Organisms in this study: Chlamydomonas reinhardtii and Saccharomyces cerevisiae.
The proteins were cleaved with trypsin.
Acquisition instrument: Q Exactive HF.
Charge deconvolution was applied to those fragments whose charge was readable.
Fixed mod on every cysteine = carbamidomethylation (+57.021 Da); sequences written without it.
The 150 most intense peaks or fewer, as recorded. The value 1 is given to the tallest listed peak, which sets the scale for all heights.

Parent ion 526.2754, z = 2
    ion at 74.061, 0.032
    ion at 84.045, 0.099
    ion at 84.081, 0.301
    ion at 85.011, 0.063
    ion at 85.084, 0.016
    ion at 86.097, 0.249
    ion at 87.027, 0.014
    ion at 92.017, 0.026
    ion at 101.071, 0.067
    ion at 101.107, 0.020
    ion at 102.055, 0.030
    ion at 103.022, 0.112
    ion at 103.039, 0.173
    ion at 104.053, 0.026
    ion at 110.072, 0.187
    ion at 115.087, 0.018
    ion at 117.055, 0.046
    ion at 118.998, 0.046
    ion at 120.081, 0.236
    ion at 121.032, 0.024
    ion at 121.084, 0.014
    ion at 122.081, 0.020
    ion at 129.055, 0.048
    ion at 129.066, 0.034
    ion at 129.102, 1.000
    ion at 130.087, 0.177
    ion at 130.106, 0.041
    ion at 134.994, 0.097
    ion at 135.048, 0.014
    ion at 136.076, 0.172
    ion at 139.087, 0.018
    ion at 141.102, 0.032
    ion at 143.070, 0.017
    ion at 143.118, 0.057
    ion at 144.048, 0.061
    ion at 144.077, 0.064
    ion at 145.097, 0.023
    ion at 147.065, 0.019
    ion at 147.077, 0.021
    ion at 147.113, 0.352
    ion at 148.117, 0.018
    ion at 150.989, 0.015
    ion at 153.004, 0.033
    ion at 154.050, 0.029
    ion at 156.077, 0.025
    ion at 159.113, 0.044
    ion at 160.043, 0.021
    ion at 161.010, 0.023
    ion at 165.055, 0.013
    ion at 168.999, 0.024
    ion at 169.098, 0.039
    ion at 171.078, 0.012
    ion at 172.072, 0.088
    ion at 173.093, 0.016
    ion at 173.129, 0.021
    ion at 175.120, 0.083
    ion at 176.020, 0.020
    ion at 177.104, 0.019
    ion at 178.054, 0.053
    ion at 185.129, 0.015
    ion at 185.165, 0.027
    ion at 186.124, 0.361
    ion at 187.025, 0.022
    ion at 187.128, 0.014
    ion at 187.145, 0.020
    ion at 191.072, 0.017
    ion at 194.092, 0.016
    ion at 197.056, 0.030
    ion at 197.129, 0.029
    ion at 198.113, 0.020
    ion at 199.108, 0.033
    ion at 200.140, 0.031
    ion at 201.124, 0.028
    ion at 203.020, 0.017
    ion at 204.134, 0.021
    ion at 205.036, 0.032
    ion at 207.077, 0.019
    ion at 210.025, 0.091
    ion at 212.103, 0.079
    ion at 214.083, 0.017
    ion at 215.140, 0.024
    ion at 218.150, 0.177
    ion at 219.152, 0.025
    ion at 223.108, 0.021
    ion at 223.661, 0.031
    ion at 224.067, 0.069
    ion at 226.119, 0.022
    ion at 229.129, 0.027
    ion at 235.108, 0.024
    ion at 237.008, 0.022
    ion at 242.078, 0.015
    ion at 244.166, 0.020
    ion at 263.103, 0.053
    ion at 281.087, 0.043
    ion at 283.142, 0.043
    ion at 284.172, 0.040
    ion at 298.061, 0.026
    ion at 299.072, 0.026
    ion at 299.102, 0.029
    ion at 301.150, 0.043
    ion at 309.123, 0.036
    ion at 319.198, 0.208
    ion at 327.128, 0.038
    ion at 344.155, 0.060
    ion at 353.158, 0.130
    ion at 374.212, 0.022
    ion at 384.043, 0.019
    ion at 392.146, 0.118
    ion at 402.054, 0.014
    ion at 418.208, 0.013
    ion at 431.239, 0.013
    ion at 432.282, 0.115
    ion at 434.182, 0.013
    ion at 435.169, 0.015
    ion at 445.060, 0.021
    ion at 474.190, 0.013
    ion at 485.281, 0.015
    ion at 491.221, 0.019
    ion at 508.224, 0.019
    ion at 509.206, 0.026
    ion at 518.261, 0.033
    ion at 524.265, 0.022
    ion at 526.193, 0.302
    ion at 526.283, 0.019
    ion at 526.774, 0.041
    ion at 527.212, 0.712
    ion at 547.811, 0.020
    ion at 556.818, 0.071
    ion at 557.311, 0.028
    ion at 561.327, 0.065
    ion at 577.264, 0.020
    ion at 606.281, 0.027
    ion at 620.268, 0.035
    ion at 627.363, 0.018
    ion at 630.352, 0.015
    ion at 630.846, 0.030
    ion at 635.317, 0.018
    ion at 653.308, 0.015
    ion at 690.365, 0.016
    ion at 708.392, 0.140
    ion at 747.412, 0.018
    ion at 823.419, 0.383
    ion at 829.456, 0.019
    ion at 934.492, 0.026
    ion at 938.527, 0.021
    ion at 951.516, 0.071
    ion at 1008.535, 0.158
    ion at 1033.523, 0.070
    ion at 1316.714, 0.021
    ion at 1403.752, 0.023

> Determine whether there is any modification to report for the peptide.
Yes. To be listed: carbamylation on the N-terminus.

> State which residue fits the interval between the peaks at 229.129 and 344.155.
The spacing of 115.026 matches aspartate (D), whose residue mass is 115.027.

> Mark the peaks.
74.06 imm T | 84.05 imm E-18 | 84.08 imm K-17 | 85.08 imm K-17 13C | 86.10 imm L/I | 101.11 imm K | 102.06 imm E | 120.08 imm F | 121.08 imm F 13C | 129.10 y1-18 | 130.09 y1-17 | 130.11 y1-18 13C | 147.11 y1 | 148.12 y1 13C | 200.14 y2-18 | 201.12 y2-17 | 212.10 b2-17 | 218.15 y2 | 219.15 y2 13C | 229.13 b2 | 319.20 y3 | 327.13 b3-17 | 344.16 b3 | 392.15 internal-DFE | 432.28 y4 | 491.22 b4 | 561.33 y5 | 620.27 b5 | 708.39 y6 | 823.42 y7 | 934.49 y8-17 | 951.52 y8

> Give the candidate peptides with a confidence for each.
1. [Carbamyl]-GKDFEITAK 90%

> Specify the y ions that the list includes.
y1, y2, y3, y4, y5, y6, y7 and y8.